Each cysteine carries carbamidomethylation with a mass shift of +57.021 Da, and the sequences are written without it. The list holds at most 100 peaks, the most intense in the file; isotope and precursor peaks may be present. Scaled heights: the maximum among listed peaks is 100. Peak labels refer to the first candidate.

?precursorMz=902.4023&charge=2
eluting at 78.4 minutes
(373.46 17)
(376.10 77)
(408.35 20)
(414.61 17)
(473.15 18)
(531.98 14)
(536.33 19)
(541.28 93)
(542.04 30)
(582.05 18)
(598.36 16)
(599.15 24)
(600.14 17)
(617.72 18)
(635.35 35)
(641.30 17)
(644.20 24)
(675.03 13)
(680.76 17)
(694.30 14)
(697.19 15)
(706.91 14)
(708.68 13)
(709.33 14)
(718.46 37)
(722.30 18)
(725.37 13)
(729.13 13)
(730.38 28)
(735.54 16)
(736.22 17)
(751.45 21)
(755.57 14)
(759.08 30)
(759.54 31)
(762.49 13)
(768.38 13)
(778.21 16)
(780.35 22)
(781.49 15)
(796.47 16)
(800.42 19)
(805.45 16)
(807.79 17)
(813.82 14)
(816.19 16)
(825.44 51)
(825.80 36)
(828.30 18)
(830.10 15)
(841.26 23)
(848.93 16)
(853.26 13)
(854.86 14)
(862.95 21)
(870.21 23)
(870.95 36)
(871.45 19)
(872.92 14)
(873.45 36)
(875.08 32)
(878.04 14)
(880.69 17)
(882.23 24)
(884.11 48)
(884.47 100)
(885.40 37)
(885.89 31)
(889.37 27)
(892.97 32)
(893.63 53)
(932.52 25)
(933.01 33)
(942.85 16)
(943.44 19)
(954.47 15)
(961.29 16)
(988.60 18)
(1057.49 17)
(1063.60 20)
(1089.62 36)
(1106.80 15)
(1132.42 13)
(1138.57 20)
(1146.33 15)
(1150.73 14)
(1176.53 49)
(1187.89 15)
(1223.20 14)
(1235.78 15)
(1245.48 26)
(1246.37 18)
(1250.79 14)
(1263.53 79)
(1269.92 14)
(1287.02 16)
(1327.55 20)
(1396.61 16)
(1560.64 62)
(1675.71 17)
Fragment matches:
541.28 y5
697.19 b6-H2O
768.38 y7
780.35 y14^2
816.19 b7
825.44 y8
893.63 prec-H2O^2
961.29 b8-H2O
988.60 y9
1089.62 y10
1132.42 b10-H2O
1176.53 y11
1245.48 b11-H2O
1246.37 b11-H2O isotope
1263.53 b11
1396.61 y13
1560.64 b14
Candidates:
1) DEYGYSTYGNLPAEPK (0.99)
Modifications: none
Chemical formula: C81H114N18O29
Error: -5.5 ppm
Share of listed intensity explained: 25%
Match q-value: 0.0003
From protein: Ciliary microtubule inner protein 2A-C-like domain-containing protein (AB1Y20_014570, A0AB34IDA3)
Position in protein: 51-66
Observed mass: 1802.790 Da

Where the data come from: The sample was prepared from Prymnesium parvum. Recorded for this sample: strain: 12B1; material: lyophilized cell pellet; extract: tryptic peptides (urea/SDS lysate). Digestion was done with trypsin. Measured on Orbitrap Fusion (CID). MS2 resolution: low (0.5 m/z tolerance).